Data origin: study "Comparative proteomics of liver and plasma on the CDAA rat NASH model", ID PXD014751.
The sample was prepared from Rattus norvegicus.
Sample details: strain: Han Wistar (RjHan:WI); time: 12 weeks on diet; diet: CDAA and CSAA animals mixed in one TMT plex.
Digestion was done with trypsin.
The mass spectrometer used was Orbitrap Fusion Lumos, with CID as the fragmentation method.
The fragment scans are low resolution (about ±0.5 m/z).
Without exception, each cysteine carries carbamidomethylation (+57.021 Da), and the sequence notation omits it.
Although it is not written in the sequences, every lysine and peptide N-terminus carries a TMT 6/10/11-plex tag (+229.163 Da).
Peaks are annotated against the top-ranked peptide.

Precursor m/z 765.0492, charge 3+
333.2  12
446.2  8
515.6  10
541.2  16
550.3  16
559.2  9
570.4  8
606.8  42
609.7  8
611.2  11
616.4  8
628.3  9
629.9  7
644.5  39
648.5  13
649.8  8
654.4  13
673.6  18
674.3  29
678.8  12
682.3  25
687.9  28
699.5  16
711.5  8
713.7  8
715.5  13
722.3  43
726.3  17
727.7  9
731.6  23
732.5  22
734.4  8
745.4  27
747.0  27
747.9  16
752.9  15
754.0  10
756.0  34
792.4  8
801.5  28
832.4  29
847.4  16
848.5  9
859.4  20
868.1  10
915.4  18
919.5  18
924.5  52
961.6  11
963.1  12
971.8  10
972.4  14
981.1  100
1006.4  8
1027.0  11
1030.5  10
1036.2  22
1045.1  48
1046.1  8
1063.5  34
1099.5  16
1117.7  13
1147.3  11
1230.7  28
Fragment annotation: 333.2 -> y2; 446.2 -> y3; 559.2 -> y4; 674.3 -> y5; 745.4 -> y6; 832.4 -> y7; 919.5 -> y8; 1006.4 -> y9; 1063.5 -> y10; 570.4 -> b3; 699.5 -> b4; 1030.5 -> b7; 1117.7 -> b8; 1230.7 -> b9; 644.5 -> b10^2; 687.9 -> b11^2; 731.6 -> b12^2; 868.1 -> b15^2; 924.5 -> b16^2; 981.1 -> b17^2; 1045.1 -> b18^2; 1099.5 -> b8-H2O; 606.8 -> b9-H2O^2; 722.3 -> b12-H2O^2; 801.5 -> b14-H2O^2; 1036.2 -> b18-H2O^2
Proposed peptide: VLQEDDTSLGSSSADLLQW [confident]
Mods: only the fixed ones | Chemical formula: C96[13C]4H158N23[15N]O37 | Monoisotopic mass: 2292.1324 Da | Error: -2.9 ppm | Intensity explained: 58% | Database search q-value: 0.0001 | Cleavage: one end was not made by the enzyme